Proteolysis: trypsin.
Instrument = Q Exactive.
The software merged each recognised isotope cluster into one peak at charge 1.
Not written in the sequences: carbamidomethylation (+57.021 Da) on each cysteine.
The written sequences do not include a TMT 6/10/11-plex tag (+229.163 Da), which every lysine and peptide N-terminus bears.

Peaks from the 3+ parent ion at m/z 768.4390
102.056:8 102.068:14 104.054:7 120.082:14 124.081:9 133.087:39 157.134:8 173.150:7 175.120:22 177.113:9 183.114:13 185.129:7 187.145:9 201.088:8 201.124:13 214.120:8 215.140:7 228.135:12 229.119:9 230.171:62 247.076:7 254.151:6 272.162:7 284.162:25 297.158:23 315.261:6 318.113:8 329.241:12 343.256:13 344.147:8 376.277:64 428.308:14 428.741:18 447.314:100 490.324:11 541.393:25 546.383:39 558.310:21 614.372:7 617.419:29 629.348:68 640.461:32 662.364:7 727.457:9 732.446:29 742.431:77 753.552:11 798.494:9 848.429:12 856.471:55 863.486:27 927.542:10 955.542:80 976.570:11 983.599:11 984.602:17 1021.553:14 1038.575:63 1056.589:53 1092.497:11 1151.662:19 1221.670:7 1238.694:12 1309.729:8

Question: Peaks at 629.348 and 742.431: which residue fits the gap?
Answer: Gap: 113.083 | Match: leucine or isoleucine (L/I) | Residue mass: 113.084

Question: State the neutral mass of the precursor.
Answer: The calculation (m/z − 1.00728) × 3 returns 2302.295 Da.

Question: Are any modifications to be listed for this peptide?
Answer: Negative.

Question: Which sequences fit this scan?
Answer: AEQALNVTLSAIMDAVAK 0.99

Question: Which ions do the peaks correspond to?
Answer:
- y(1) +K, 376.277
- y(2) +A, 447.314
- y(3) +V, 546.383
- y(4) +A, 617.419
- y(5) +D, 732.446
- y(6) +M, 863.486
- y(7) +I, 976.570
- b(3) +AEQ, 558.310
- b(4) +A, 629.348
- b(5) +L, 742.431
- b(6) +N, 856.471
- b(7) +V, 955.542
- b(8) +T, 1056.589
- b(8)-H2O, 1038.575
- b(9)-H2O, 1151.662
- b(10)-H2O, 1238.694
- b(11)-H2O, 1309.729
- a(7), 927.542
- int AL-CO, 157.134
- int VT-H2O, 183.114
- int AL, 185.129
- int TL-CO, 187.145
- int VT, 201.124
- int NV, 214.120
- int TL, 215.140
- int LN, 228.135
- int MD, 247.076
- int LSA-H2O, 254.151
- int LSA, 272.162
- int MDA, 318.113
- imm(E), 102.056
- imm(M), 104.054
- tag ion, 230.171

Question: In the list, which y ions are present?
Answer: y1, y2, y3, y4, y5, y6 and y7.